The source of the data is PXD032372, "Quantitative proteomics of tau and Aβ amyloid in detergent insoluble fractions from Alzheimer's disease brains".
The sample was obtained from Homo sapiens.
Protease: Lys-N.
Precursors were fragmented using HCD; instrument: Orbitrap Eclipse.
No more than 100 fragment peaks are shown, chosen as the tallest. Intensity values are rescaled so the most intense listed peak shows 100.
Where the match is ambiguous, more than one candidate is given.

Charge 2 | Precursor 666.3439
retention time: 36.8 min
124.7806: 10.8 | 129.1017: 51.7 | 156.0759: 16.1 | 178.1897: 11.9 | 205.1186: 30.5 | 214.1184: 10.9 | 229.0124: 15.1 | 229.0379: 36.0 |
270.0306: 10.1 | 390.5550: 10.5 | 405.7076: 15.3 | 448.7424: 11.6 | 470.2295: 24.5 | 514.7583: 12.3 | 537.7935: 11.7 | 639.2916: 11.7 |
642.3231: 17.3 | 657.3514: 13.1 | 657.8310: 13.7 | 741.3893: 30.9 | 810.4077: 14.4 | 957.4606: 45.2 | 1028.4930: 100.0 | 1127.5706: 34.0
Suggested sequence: KEQANAVSEAVVS
Confidence: high
PTMs: none
Elemental formula: C55H94N16O22
Precursor mass error: +0.3 ppm
Bonds covered: 5 of 12
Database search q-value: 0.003
From protein: Gamma-synuclein (SNCG, O76070)
Protein positions: 60-72
Organism: Homo sapiens
Cleavage: one end was not made by the enzyme
Stretches of unproven order: K1-A6, S8-E9, V12-S13
Peaks accounted for: 205.1186 = y2, 405.7076 = b8-H2O^2+, 470.2295 = b9-H2O^2+, 514.7583 = b10^2+, 642.3231 = b6, 657.8310 = prec-NH3^2+, 741.3893 = b7, 810.4077 = b8-H2O, 957.4606 = b9, 1028.4930 = b10, 1127.5706 = b11